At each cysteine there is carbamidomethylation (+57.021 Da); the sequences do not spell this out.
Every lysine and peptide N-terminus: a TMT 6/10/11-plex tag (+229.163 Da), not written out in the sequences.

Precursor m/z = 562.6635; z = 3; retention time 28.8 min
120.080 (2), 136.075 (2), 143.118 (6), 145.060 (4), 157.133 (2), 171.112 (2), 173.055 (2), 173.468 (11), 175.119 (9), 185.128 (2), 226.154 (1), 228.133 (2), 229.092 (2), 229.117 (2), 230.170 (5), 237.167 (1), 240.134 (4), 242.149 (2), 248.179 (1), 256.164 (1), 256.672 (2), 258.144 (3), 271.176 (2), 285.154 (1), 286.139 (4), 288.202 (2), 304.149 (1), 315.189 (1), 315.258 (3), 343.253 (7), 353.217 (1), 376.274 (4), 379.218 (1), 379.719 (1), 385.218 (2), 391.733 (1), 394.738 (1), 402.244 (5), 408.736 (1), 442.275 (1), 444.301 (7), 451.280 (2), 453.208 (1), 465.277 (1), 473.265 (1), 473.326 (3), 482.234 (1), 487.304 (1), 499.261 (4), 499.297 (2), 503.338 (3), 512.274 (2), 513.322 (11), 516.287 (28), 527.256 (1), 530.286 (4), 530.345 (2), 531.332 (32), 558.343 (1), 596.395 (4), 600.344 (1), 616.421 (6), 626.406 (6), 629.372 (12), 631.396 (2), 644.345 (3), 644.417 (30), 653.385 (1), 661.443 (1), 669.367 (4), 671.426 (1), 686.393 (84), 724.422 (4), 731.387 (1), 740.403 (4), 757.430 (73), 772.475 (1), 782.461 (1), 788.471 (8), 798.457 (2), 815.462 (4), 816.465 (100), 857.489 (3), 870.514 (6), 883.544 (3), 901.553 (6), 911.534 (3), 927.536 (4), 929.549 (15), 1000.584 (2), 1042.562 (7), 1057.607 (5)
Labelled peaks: [(175.119, "y1 +R"), (288.202, "y2 +L"), (402.244, "y3 +N"), (516.287, "y4 +N"), (629.372, "y5 +L"), (315.189, "y5++"), (686.393, "y6 +G"), (757.430, "y7 +A"), (379.218, "y7++"), (870.514, "y8 +L"), (927.536, "y9 +G"), (1042.562, "y10 +N[Deamidated]"), (343.253, "b1 +I"), (444.301, "b2 +T"), (531.332, "b3 +S"), (644.417, "b4 +L"), (816.465, "b6 +N[Deamidated]G"), (929.549, "b7 +L"), (1000.584, "b8 +A"), (1057.607, "b9 +G"), (271.176, "y2-NH3"), (385.218, "y3-NH3"), (499.261, "y4-NH3"), (669.367, "y6-NH3"), (740.403, "y7-NH3"), (513.322, "b3-H2O"), (626.406, "b4-H2O"), (798.457, "b6-H2O"), (911.534, "b7-H2O"), (315.258, "a1"), (503.338, "a3"), (616.421, "a4"), (788.471, "a6"), (901.553, "a7"), (143.118, "int(GL-CO)"), (145.060, "int(N[Deamidated]G-CO)"), (157.133, "int(LA-CO)"), (171.112, "int(GL)"), (173.055, "int(N[Deamidated]G)"), (185.128, "int(LA)"), (228.133, "int(LN)"), (229.092, "int(NN)"), (229.117, "int(LN[Deamidated])"), (242.149, "int(GLA)"), (285.154, "int(GLN)"), (286.139, "int(LN[Deamidated]G)"), (230.170, "whole tag")]
Candidate peptides: {"ITSLN[Deamidated]GLAGLNNLR": "99%"}
Modified residues: deamidation on N5
Formula: C70[13C]4H129N20[15N]O23
Theoretical neutral mass: 1684.9675 Da
From protein: Protein phosphatase 1 regulatory subunit 7 (CTHT_0056940, G0SCE6)
Position in protein: 253-266
Neutral mass: 1684.969 Da
Order not fixed by the main ion series: none

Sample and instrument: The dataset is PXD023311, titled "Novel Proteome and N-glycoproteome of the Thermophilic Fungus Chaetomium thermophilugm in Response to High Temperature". Organism(s): Thermochaetoides thermophila. Experimental condition: strain: CGMCC 3.17990; material: mycelium; medium: CCM medium; time: 3 days growth; temperature: 30, 50 and 55 °C mixed in one TMT set; fraction: 1. Proteins were cut into peptides with trypsin. The spectra come from Q Exactive Plus, and fragmentation was by HCD.